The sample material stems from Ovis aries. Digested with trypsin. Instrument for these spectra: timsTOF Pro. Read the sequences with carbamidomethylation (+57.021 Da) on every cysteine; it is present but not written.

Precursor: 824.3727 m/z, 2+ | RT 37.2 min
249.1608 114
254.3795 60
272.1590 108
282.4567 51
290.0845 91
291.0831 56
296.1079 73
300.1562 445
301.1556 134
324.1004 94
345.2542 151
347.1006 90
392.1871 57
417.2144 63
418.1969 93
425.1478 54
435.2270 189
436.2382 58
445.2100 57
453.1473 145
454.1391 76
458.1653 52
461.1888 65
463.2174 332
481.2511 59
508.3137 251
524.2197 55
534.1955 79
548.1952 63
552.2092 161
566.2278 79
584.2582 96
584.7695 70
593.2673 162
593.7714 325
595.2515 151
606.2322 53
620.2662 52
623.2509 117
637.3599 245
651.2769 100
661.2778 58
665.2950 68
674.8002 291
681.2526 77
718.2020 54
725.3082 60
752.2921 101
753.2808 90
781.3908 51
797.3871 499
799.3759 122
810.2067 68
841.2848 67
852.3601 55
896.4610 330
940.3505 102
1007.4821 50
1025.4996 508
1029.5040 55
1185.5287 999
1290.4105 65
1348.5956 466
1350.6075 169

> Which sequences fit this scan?
ADIYCEVCEYVVK
Certainty: near certain, 99%

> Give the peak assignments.
a3 272.1590
internal-YC-CO 296.1079
b3 300.1562
internal-YC 324.1004
y3 345.2542
a4 435.2270
b4-H2O 445.2100
internal-YCE 453.1473
b4 463.2174
y4 508.3137
internal-DIYC 552.2092
internal-IYCE 566.2278
y9-H2O^2 584.2582
y9^2 593.2673
a5 595.2515
b5 623.2509
y5 637.3599
y10^2 674.8002
b6 752.2921
y6 797.3871
y7 896.4610
y8-H2O 1007.4821
y8 1025.4996
y9 1185.5287
y10 1348.5956

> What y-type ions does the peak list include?
y3, y4, y5, y6, y7, y8, y9 and y10.

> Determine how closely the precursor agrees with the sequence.
The deviation from the calculated m/z of 824.3733 is -0.7 ppm.

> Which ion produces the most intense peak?
What appears at m/z 1185.5287 is y9, namely the last 9 residues (CEVCEYVVK), charge 1+.